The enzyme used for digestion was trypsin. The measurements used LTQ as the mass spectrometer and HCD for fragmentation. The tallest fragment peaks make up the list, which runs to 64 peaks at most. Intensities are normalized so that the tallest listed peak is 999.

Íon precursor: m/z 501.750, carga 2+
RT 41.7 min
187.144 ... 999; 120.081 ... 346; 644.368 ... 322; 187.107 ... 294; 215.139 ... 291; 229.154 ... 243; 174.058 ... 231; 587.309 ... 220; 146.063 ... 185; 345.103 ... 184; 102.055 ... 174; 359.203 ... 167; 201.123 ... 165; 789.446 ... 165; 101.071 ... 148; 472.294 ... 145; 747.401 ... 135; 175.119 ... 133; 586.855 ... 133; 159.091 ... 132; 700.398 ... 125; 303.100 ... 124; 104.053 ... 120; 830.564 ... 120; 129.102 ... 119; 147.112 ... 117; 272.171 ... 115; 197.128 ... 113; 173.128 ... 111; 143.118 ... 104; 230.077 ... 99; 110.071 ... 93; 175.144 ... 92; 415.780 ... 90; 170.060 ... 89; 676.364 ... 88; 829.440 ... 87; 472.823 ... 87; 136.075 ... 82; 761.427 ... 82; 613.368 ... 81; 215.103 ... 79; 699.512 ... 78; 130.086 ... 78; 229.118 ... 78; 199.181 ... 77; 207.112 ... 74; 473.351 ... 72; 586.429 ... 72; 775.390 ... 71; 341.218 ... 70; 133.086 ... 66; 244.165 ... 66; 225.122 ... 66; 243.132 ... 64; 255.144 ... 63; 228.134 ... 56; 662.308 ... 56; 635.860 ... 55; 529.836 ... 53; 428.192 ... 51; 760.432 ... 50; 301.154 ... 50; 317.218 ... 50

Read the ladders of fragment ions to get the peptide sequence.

The precursor ion at m/z 501.750 carries charge 2+, so its neutral mass is 1001.485 Da.

From the C-terminus, the y series, with water plus one proton (19.018) as its origin:
y1 175.119: +156.101 = R
y2 272.171: +97.052 = P
y3 359.203: +87.032 = S
y5 587.309: +228.106 = perhaps D + L/I, or E + V, or M + P (order unknown)
y6 700.398: +113.089 = L/I
y7 829.440: +129.042 = E
Beyond the last y ion, up to the whole peptide (MH+): 173.05 = M with the terminal +42.01

b series read N-terminus first; origin at a proton (1.007):
b1 174.058: +173.051 = M with the terminal +42.01
b2 303.100: +129.042 = E

Combined: [Acetyl]-MEL[gap 228.106]SPR. These steps give only the mass of each gap. Each L may be isoleucine.

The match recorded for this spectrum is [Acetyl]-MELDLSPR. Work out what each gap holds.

228.106: DL, 228.111 by calculation
Its calculated mass is 1001.485 Da, and the precursor gives 1001.485.

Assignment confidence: 0.99
Fragment ions:
175.119,y1
272.171,y2
359.203,y3
587.309,y5
700.398,y6
829.440,y7
174.058,b1
303.100,b2
255.144,y2-NH3
228.134,y4-NH3(2+)
146.063,a1
102.055,imm(E)
104.053,imm(M)